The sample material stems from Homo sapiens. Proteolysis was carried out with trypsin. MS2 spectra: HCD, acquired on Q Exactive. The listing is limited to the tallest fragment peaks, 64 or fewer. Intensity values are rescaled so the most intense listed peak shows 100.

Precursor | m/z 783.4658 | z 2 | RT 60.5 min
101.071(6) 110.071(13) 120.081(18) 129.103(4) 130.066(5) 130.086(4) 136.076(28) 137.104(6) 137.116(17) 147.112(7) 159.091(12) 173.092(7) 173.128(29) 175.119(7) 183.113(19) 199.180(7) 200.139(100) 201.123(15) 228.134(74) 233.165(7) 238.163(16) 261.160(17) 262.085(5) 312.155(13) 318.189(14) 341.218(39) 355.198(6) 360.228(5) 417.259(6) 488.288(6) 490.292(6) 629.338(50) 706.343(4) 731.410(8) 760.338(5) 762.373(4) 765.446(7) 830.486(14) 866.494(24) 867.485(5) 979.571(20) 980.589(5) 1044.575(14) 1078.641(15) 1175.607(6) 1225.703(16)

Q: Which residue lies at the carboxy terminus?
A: Lysine (K)

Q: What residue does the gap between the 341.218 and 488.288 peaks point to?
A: For a gap of 147.070, the match is phenylalanine (F), with residue mass 147.068.

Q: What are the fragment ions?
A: 147.112 y1, 765.446 y6, 866.494 y7, 979.571 y8, 490.292 y8 2+, 1078.641 y9, 1225.703 y10, 228.134 b2, 341.218 b3, 488.288 b4, 129.103 y1-H2O, 130.086 y1-NH3, 200.139 a2, 233.165 internal LF-CO, 261.160 internal LF, 360.228 internal LFV, 120.081 F immonium, 136.076 Y immonium

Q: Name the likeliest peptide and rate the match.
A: NILFVITKLDVYK (99%)

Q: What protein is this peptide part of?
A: Nascent polypeptide-associated complex subunit alpha-2 (NACA2, Q9H009), residues 101 to 113.